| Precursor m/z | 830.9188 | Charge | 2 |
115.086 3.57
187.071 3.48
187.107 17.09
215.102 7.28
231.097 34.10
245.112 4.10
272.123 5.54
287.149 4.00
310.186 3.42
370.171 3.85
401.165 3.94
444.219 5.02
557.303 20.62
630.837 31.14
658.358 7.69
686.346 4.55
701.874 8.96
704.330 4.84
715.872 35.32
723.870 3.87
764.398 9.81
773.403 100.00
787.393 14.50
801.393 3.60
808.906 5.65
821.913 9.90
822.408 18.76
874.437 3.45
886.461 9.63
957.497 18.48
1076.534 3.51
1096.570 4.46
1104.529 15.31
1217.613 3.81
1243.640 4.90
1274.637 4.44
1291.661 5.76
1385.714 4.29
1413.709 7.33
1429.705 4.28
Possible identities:
  DVGEFRAVTELGRPD 99%
Calculated mass: 1659.8216 Da | Mass error: +0.8 ppm | Share of listed intensity explained: 89% | Backbone bonds with an ion: 13 of 14 | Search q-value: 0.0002 | Source protein: HLA class II histocompatibility antigen, DRB1 beta chain (HLA-DRB1, P01911) | Residues: 72-86 | Measured neutral mass: 1659.823 Da
Explained peaks: 187.071 internal GE, 187.107 a2, 215.102 b2, 231.097 y2, 272.123 b3, 370.171 y3-NH3, 401.165 b4, 444.219 y4, 557.303 y5, 630.837 y11^2, 686.346 y6, 704.330 b6, 715.872 b13^2, 723.870 y13^2, 764.398 b14^2, 773.403 y14^2, 787.393 y7, 821.913 p-H2O^2, 822.408 p-NH3^2, 874.437 b8, 886.461 y8, 957.497 y9, 1076.534 a10, 1096.570 y10-NH3, 1104.529 b10, 1217.613 b11, 1243.640 y11-NH3, 1274.637 b12, 1413.709 b13-NH3, 1429.705 y13-NH3

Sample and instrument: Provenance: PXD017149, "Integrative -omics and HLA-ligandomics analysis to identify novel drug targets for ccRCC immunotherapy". Source species: Homo sapiens. Experimental condition: material: tumor tissue; clinical group: clear cell renal cell carcinoma; extract: HLA class II peptides (Tü39 and L243 immunoprecipitation). Protease digestion: not performed. The instrument in this experiment was LTQ Orbitrap; ions were fragmented by HCD.